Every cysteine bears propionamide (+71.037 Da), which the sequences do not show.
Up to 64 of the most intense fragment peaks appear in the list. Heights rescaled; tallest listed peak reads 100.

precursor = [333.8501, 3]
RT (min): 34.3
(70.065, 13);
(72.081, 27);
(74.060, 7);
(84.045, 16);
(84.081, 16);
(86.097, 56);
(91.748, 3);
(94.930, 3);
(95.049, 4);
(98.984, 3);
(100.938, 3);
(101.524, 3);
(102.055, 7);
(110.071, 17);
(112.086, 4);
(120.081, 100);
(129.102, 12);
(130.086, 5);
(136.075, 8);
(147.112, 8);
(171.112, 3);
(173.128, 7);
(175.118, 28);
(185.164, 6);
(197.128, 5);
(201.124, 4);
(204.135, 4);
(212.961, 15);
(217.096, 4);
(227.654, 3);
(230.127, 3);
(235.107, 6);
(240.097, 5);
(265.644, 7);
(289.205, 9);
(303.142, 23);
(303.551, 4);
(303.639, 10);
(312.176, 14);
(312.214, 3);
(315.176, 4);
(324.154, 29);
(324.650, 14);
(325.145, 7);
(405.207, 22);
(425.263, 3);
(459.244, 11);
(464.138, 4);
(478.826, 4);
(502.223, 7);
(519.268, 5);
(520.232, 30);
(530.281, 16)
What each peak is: 175.118 [y1 +R] | 312.176 [y2 +H] | 459.244 [y3 +F] | 230.127 [y3^2+] | 530.281 [y4 +A] | 265.644 [y4^2+] | 315.176 [y5^2+ +V] | 240.097 [b2-H2O] | 171.112 [int(VA)] | 72.081 [imm(V)] | 84.045 [imm(E-H2O)] | 86.097 [imm(L/I)] | 102.055 [imm(E)] | 110.071 [imm(H)] | 112.086 [imm(R-NH3)] | 120.081 [imm(F)]
Peptide call: QELVAFHR
Reliability: secure, 99%
Alternatives: none
Modified residues: none
Molecular formula: C45H70N14O12
Calculated monoisotopic mass: 998.5298 Da
Share of listed intensity explained: 50%
Bond coverage: 5 of 7
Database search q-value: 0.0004
Source protein: SH3 domain and tetratricopeptide repeats 2 (SH3TC2, A0A3Q1NCD6)
Protein's organism: Bos taurus
Precursor neutral mass: 998.528 Da
Stretches of unproven order: Q1-L3

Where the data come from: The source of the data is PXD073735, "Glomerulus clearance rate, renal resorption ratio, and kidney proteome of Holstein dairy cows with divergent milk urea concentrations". The sample comes from Bos taurus. Experimental condition: strain: German Holstein; material: kidney cortex and medulla; medium: total mixed ration, 15% crude protein. Proteolysis was carried out with trypsin. Mass spectrometer: Q Exactive HF.